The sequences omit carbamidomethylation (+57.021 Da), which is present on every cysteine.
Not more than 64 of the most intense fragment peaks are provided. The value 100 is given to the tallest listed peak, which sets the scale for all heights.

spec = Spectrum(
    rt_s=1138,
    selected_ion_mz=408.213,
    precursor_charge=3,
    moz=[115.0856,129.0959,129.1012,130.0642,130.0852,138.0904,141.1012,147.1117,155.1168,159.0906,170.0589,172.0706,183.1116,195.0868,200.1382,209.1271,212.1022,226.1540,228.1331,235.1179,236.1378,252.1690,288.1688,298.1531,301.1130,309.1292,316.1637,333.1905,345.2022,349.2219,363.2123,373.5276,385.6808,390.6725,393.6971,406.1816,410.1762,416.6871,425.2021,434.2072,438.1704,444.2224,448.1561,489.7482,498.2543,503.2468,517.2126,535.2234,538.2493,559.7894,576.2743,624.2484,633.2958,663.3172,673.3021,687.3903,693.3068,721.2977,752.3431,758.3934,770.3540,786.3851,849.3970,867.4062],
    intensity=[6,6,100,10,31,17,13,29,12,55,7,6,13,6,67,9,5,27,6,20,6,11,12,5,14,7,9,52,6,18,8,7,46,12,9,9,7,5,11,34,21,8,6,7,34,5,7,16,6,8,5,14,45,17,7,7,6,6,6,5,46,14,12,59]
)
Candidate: NIKPHGNEWK (almost certain)
PTMs: none | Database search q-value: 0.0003 | Protein match: SprT-like domain-containing protein (Fjoh_0451, A5FMT6) | Residues: 82-91 | Order not shown by the fragments: N1-I2, N7-E8
Fragment assignments:
y1-H2O	129.1012
a2	200.1382
y7	867.4062
Imm-W	159.0906
y2	333.1905
y6 2+	385.6808
y6	770.3540
y5	633.2958
y7 2+	434.2072
y8 2+	498.2543
y1-NH3	130.0852
y1	147.1117
int. KP	226.1540
int. HGNE	438.1704
int. PH	235.1179
int. PHGNE	535.2234
int. GNE	301.1130
y7-H2O	849.3970
y7-H2O 2+	425.2021
y2-NH3	316.1637
int. PHGN	406.1816
int. KPH	363.2123
y3-H2O	444.2224
int. HGN	309.1292
b2	228.1331
int. PHGNEW	721.2977
y6-H2O	752.3431
int. HG	195.0868
int. GN	172.0706
y4	576.2743

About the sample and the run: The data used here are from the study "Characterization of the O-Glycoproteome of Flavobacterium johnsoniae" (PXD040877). The biological material was derived from Flavobacterium johnsoniae UW101. The sample: strain: UW101; material: soluble fraction; extract: SDS-PAGE gel bands, trypsin digest. Protease for the digest: trypsin. The instrument in this experiment was Orbitrap Fusion Lumos.